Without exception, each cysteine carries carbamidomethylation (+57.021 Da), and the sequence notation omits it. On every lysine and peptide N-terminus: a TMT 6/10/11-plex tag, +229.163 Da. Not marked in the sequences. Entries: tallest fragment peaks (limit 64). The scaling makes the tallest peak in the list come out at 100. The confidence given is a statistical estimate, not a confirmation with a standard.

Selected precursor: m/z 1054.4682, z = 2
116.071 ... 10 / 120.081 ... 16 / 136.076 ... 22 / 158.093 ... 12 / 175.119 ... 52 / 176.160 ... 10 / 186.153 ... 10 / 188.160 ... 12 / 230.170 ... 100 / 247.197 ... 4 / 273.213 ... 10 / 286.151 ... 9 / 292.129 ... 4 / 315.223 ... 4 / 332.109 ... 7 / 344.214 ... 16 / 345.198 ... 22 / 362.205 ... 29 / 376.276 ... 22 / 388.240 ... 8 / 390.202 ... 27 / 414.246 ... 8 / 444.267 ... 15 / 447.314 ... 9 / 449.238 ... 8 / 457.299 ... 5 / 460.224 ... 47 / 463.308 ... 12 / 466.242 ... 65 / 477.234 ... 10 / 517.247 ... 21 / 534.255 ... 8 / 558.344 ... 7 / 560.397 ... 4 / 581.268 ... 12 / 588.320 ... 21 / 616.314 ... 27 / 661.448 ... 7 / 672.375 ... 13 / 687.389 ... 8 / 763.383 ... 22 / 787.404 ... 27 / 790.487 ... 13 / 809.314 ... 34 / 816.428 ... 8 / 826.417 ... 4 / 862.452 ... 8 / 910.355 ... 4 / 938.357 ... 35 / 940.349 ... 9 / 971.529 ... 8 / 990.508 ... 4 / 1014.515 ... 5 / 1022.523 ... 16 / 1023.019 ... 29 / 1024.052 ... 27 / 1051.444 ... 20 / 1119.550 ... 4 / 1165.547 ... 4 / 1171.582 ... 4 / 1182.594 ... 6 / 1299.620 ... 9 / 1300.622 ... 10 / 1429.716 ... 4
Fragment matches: y1 (175.119); y3 (466.242); y4 (581.268); y10 (1299.620); b1 (390.202); b2 (477.234); b3 (534.255); b5 (809.314); b6 (938.357); b7 (1051.444); y1-NH3 (158.093); y2-NH3 (286.151); a1 (362.205); a2 (449.238); internal-SED (332.109); imm F (120.081); imm Y (136.076); cleaved tag (230.170); y10 M+1 (1300.622)
Candidate peptides:
1) CSGCDEIIFSEDYQR (confidence 99%)
Mods: only the fixed ones
Chemical formula: C85[13C]4H135N22[15N]O32S2
Error: +1.4 ppm
Intensity explained: 47%
Cleavages seen: 9 of 14
Source protein: LIM and cysteine-rich domains protein 1 (Lmcd1, Q8VEE1)
Protein positions: 308-322
Taxon: Mus musculus
Neutral mass: 2106.922 Da
Residues the ladder does not order: C4-D5, I8-E11, Y13-Q14

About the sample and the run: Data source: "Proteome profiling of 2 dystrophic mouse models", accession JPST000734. The biological source of the sample is Mus musculus. Sample details: strain: C57BL/6 background; material: tibialis anterior muscle; health: mixed: healthy and Duchenne muscular dystrophy models; time: 80 weeks of age; multiplexed genotypes: wild type, mdx, mdx52 (3 mice each); fraction: IEF fraction 10. The peptides come from proteins digested with trypsin. Measured on Q Exactive (HCD).